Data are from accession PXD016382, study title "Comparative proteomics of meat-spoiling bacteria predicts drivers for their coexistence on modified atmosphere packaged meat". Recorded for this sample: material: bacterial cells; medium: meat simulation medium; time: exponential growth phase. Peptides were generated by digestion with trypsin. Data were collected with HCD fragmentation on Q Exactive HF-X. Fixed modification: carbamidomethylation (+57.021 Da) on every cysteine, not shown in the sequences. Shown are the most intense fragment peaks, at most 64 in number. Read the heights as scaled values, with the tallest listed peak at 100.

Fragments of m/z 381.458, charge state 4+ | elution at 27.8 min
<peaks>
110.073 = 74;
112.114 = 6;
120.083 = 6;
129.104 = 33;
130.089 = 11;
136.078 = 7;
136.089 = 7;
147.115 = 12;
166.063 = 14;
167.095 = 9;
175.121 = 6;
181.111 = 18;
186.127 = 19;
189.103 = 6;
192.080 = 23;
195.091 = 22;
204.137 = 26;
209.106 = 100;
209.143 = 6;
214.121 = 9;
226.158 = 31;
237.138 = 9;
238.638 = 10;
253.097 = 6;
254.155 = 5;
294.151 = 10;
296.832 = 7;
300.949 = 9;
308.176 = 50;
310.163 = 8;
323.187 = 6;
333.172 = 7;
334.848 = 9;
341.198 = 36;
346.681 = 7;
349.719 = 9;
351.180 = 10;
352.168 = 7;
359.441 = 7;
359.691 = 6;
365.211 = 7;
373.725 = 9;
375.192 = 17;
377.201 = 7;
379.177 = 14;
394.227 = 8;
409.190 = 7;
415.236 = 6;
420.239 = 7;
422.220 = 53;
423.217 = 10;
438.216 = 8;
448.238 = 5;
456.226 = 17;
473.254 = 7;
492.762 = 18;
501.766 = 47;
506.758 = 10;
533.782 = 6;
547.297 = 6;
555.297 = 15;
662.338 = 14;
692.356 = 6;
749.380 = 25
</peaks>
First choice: AHVNVGT(-h2o)IGHVDHGK [very likely]
PTMs: dehydration on T7; Monoisotopic mass: 1521.7801 Da; Bond coverage: 12 of 14; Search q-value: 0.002; Source protein: Elongation factor Tu (tuf, A0A1D2KGU1); Organism: Brochothrix thermosphacta
Fragment assignments:
110.073  imm(H)
129.104  y1-H2O
130.089  y1-NH3
147.115  y1
167.095  internal GH-CO
181.111  a2
186.127  y2-H2O
195.091  internal GH
204.137  y2
209.106  b2
209.143  internal HV-CO
214.121  internal VN
237.138  internal HV
253.097  internal DH
254.155  internal GT(-h2o)I
308.176  b3
323.187  y3-H2O
334.848  y10 3+
341.198  y3
346.681  y6 2+
351.180  internal HVN
352.168  internal HVD
375.192  y7 2+
377.201  precursor-NH3 4+
394.227  a4
409.190  internal GHVD
422.220  b4
423.217  y8-NH3 2+
438.216  y4-H2O
456.226  y4
473.254  y9 2+
492.762  y10-H2O 2+
501.766  y10 2+
555.297  y5
692.356  y6
749.380  y7